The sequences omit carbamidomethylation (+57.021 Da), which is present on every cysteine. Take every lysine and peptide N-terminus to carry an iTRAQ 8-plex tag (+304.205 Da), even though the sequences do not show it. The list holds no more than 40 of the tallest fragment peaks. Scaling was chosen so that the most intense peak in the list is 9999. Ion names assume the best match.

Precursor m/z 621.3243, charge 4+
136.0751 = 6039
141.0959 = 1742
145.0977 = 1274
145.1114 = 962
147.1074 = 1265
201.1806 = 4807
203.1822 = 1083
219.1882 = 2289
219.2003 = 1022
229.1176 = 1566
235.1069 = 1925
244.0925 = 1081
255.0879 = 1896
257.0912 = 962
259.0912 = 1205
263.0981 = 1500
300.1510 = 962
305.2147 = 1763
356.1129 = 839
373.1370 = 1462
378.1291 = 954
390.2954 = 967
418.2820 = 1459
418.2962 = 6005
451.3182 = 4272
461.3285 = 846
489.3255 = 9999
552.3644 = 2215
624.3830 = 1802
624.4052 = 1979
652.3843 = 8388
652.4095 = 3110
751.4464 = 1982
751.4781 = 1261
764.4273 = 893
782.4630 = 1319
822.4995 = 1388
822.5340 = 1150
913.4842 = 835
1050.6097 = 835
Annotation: 451.3182 y(1) +K | 552.3644 y(2) +T | 782.4630 y(4) +ET | 913.4842 y(5) +M | 418.2962 b(1) +L | 489.3255 b(2) +A | 652.4095 b(3) +Y | 751.4781 b(4) +V | 822.4995 b(5) +A | 1050.6097 b(7) +LD | 390.2954 a(1) | 624.4052 a(3) | 229.1176 int. LD | 235.1069 int. AY | 244.0925 int. DQ | 373.1370 int. DQE | 378.1291 int. DFD | 136.0751 immonium Y | 305.2147 whole tag
Ranking:
  LAYVALDFDQEMETTK 99%
Molecular formula: C97[13C]14H176N24[15N]2O35S
Calculated monoisotopic mass: 2481.2923 Da
Precursor mass error: -9.7 ppm
Backbone bonds with an ion: 10 of 15
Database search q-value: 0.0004
Order not shown by the fragments: L6-D7, F8-E11, E13-T14

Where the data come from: Sample: Arachis hypogaea. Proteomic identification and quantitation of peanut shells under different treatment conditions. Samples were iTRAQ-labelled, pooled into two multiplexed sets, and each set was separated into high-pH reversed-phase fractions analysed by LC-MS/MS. Sample conditions: run type: fraction series; material: shell; extract: high-pH reversed-phase peptide fraction; itraq channels: mixed treatment conditions. Protein digestion was performed with trypsin. Analysis was carried out on TripleTOF 5600.